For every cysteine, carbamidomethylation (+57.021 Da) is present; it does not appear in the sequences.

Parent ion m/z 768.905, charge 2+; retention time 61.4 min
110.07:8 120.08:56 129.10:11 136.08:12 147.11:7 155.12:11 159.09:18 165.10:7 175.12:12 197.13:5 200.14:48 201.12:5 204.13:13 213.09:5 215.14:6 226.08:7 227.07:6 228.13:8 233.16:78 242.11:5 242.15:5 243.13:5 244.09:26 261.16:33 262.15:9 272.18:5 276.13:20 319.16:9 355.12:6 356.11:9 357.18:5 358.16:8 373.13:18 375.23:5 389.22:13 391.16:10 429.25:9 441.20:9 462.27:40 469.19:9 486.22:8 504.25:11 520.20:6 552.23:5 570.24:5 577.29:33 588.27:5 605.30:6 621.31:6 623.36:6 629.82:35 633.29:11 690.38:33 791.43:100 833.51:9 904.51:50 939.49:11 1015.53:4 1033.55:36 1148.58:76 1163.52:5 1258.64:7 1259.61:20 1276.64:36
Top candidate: LFQDEITLDSLSR
Certainty: 0.90
Formula: C67H109N17O24
Theoretical neutral mass: 1535.7831 Da
Bond coverage: 11 of 12
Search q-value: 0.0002
Protein match: Mitochondrial proton/calcium exchanger protein (PSYICH_LOCUS748, A0A9P0CIM1)
Organism: Psylliodes chrysocephalus
Observed mass: 1535.795 Da
Residues whose order the peaks leave open: L1-F2
Identified fragments: 120.08 (F immonium) | 175.12 (y1) | 197.13 (internal IT-18) | 201.12 (internal SL) | 215.14 (internal IT) | 233.16 (a2) | 243.13 (internal EI) | 244.09 (internal QD) | 261.16 (b2) | 262.15 (y2) | 276.13 (internal FQ) | 355.12 (internal QDE-18) | 358.16 (internal DEI) | 373.13 (internal QDE) | 375.23 (y3) | 389.22 (b3) | 391.16 (internal FQD) | 462.27 (y4) | 486.22 (internal QDEI) | 504.25 (b4) | 520.20 (internal FQDE) | 577.29 (y5) | 605.30 (a5) | 629.82 (y11-18^2) | 633.29 (b5) | 690.38 (y6) | 791.43 (y7) | 904.51 (y8) | 1033.55 (y9) | 1148.58 (y10) | 1259.61 (y11-17) | 1276.64 (y11)

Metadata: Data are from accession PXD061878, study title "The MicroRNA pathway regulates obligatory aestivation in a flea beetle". This one is from Psylliodes chrysocephalus. Recorded for this sample: material: whole body, adult females (pool of 4). Digestion of the proteins employed trypsin. Precursors were fragmented using HCD; instrument: Q Exactive.